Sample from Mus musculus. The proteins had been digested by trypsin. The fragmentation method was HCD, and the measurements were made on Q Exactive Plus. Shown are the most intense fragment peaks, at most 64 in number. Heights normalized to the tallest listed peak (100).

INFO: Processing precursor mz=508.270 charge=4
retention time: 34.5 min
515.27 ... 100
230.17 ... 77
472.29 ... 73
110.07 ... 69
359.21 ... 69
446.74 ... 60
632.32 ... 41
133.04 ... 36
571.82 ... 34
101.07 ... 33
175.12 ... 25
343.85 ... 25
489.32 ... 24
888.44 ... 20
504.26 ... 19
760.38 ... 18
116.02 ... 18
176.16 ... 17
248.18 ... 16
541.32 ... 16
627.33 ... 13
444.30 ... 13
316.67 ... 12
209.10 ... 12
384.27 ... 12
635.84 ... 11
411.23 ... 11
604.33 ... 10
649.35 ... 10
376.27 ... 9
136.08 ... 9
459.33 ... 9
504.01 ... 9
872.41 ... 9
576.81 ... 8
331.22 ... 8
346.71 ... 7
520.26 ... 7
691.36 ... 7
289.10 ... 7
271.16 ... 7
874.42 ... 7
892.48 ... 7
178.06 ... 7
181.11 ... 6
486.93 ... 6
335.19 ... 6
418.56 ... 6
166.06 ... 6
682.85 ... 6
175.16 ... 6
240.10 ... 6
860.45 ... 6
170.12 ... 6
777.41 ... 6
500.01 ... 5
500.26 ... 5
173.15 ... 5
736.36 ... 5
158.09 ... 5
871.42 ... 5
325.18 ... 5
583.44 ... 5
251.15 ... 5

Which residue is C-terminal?
R (arginine).

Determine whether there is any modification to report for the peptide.
Yes, the peptide is modified: a TMT 6/10/11-plex tag on the N-terminus, carbamidomethylation on C3, carbamidomethylation on C10 and a TMT 6/10/11-plex tag on K11.

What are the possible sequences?
(+229.16)-ELC(+57.02)QQIHAEC(+57.02)K(+229.16)R
Match probability: 0.99
Other possibilities: none found

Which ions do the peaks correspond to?
175.12 y(1), 346.71 y(3)(2+), 411.23 y(4)(2+), 892.48 y(5), 446.74 y(5)(2+), 515.27 y(6)(2+), 343.85 y(6)(3+), 571.82 y(7)(2+), 635.84 y(8)(2+), 520.26 y(10)(3+), 359.21 b(1), 472.29 b(2), 632.32 b(3), 760.38 b(4), 888.44 b(5), 158.09 y(1)-NH3, 627.33 y(8)-NH3(2+), 691.36 y(9)-NH3(2+), 871.42 b(5)-NH3, 331.22 a(1), 444.30 a(2), 604.33 a(3), 860.45 a(5), 504.01 precursor-NH3(4+), 181.11 int HA-CO, 209.10 int HA, 251.15 int IH, 289.10 int C(+57.02)Q, 101.07 imm. Q, 110.07 imm. H, 133.04 imm. C(cam), 230.17 cleaved tag, 504.26 precursor-NH3(4+) 13C

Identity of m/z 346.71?
For m/z 346.71, the assignment is y(3)(2+): the last 3 residues (CKR), charge 2+.

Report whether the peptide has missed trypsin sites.
1 left uncut: after K11.

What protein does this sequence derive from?
ATP-dependent RNA helicase DDX42 (Ddx42, Q810A7), residues 337 to 348.

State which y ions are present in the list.
y1, y3, y4, y5, y6, y7, y8 and y10.